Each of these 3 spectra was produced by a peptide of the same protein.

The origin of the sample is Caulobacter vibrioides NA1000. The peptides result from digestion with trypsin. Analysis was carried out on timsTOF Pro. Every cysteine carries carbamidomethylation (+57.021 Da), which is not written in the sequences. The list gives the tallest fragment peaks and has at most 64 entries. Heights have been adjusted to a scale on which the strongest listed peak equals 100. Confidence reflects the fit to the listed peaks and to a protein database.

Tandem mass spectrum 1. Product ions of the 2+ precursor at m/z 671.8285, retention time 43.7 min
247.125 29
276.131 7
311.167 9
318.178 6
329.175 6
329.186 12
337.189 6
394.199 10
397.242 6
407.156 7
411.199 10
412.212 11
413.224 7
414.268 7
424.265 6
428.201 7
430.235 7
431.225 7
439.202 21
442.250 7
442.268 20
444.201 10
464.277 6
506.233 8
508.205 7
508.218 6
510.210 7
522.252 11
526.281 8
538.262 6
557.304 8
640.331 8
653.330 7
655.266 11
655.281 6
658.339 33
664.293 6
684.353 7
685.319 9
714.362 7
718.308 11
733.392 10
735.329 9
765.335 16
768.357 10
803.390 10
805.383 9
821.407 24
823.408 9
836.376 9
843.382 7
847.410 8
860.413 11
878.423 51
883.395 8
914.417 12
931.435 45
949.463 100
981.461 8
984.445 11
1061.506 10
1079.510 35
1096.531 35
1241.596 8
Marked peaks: 247.125 (y(2)), 394.199 (y(3)), 522.252 (y(5)), 685.319 (y(6)), 329.186 (b(3)), 442.268 (b(4)), 658.339 (b(6)), 821.407 (b(7)), 878.423 (b(8)), 949.463 (b(9)), 1096.531 (b(10)), 883.395 (y(8)-H2O), 311.167 (b(3)-H2O), 526.281 (b(5)-NH3), 640.331 (b(6)-H2O), 803.390 (b(7)-H2O), 860.413 (b(8)-H2O), 931.435 (b(9)-H2O), 1079.510 (b(10)-NH3), 414.268 (a(4)), 407.156 (DYGA internal)
Plausible peptides:
1) ITNITDYGAFVE: 99%

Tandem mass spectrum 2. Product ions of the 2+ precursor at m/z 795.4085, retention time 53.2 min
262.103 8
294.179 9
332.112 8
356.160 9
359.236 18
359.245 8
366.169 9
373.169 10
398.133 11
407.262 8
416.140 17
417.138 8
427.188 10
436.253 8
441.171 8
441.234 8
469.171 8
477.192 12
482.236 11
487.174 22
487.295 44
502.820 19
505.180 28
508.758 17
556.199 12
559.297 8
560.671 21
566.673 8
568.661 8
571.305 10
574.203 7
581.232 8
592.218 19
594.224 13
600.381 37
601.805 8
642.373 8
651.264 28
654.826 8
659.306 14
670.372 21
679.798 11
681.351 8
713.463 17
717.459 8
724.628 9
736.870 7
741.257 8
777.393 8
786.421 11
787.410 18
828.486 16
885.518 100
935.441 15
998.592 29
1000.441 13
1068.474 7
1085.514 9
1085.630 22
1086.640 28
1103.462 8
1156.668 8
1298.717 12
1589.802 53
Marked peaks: 359.236 (y(3)), 487.295 (y(5)), 600.381 (y(6)), 713.463 (y(7)), 828.486 (y(8)), 885.518 (y(9)), 998.592 (y(10)), 1085.630 (y(11)), 1156.668 (y(12)), 505.180 (b(6)), 592.218 (b(7)), 416.140 (b(5)-H2O), 487.174 (b(6)-H2O), 574.203 (b(7)-H2O), 1085.514 (b(12)-H2O), 262.103 (a(3)), 477.192 (a(6)), 1589.802 (prec), 373.169 (SLGD internal), 1086.640 (y(11) 13C)
Plausible peptides:
1) SSDSGASLGDILGAALR: 99%

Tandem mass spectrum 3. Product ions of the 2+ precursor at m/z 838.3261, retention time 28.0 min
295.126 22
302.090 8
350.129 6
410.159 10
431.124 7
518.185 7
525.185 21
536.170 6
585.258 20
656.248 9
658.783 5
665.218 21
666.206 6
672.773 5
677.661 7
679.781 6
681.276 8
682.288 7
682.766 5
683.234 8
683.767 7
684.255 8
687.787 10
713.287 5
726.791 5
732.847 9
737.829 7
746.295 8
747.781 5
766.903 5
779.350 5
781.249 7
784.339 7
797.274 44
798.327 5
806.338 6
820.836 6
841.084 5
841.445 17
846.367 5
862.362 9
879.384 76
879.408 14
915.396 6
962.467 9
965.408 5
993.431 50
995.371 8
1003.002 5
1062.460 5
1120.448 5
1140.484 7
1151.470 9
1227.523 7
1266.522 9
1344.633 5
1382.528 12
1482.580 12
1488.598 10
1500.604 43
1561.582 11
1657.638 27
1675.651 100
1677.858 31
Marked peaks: 295.126 (y(2)), 410.159 (y(3)), 525.185 (y(4)), 681.276 (y(5)), 879.384 (y(7)), 993.431 (y(8)), 1140.484 (y(9)), 1227.523 (y(10)), 687.787 (y(11) 2+), 536.170 (b(5)), 683.234 (b(6)), 797.274 (b(7)), 995.371 (b(9)), 1151.470 (b(10)), 1266.522 (b(11)), 862.362 (y(7)-NH3), 431.124 (b(4)-H2O), 665.218 (b(6)-H2O), 682.766 (b(12)-NH3 2+), 1675.651 (prec)
Plausible peptides:
1) ADDM(+15.99)SFNPTRDDFE: 99%

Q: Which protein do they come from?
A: 30S ribosomal protein S1 (CCNA_03702, A0A0H3CCW5).

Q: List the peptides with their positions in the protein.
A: ADDMSFNPTRDDFE (2-15), ITNITDYGAFVE (294-305), SSDSGASLGDILGAALR (547-563).

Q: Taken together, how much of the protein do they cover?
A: Sequence coverage: 43/569 residues, 8%.